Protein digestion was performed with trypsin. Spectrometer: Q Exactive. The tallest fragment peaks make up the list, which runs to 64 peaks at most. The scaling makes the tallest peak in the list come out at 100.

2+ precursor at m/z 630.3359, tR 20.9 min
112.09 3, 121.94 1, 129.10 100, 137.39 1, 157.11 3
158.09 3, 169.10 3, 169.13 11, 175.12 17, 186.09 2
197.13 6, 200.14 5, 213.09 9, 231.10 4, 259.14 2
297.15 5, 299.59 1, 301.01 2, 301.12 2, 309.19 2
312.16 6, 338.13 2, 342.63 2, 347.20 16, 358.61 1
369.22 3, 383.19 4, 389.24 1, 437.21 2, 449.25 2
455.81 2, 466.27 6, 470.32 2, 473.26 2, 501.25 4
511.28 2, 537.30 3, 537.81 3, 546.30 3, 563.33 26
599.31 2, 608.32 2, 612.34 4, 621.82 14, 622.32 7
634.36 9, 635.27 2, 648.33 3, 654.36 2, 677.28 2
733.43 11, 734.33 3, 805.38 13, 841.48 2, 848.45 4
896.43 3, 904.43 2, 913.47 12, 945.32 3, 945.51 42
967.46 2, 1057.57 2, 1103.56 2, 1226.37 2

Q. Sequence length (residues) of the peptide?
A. The peptide has 12 residues.

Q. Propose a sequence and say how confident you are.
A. DAKPDVAPPPPR 99%

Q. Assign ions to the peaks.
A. y1 at 175.12, y3 at 369.22, y4 at 466.27, y5 at 563.33, y6 at 634.36, y7 at 733.43, y8 at 848.45, y9 at 945.51, y9++ at 473.26, y10++ at 537.30, y1-H2O at 157.11, y1-NH3 at 158.09, y4-NH3 at 449.25, y5-NH3 at 546.30, b3-H2O at 297.15, precursor-NH3++ at 621.82, internal PDV at 312.16, internal PDVA at 383.19, immonium R-NH3 at 112.09, y10++ M+1 at 537.81
Probably mixed in: RAGVVESVDATR, 2+, precursor 630.33. Ions: y3 at 347.20, b6 at 612.34, y6 at 648.33, b9 at 913.47, y11 at 1103.56